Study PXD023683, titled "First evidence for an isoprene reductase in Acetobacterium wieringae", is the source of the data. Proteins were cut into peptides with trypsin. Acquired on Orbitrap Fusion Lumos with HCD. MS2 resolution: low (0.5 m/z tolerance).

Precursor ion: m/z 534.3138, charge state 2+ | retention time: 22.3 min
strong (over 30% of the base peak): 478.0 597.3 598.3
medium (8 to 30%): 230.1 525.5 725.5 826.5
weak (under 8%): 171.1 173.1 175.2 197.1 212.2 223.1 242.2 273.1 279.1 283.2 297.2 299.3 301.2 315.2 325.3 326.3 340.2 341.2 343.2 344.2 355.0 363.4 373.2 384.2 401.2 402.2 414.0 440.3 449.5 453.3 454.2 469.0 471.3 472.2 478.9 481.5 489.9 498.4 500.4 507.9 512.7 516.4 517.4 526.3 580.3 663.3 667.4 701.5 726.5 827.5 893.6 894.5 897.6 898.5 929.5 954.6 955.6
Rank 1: IGATKPVPER
Est. probability: 0.99
Calculated monoisotopic mass: 1066.6135 Da
Intensity explained: 78%
Bond coverage: 8 of 9
Order not fixed by the main ion series: P8-E9
Matched peaks:
y1 175.2
y3 401.2
y4 500.4
y5 597.3
y5(2+) 299.3
y6 725.5
y6(2+) 363.4
y7 826.5
y7(2+) 414.0
y8 897.6
y9 954.6
y9(2+) 478.0
b2 171.1
b3 242.2
b4 343.2
b5 471.3
b7 667.4
b9 893.6
y3-NH3 384.2
b4-H2O 325.3
b5-H2O 453.3
a4 315.2
p-H2O(2+) 525.5
y3 13C 402.2
y5 13C 598.3
y6 13C 726.5
y7 13C 827.5
b9 13C 894.5
y8 13C 898.5
y9 13C 955.6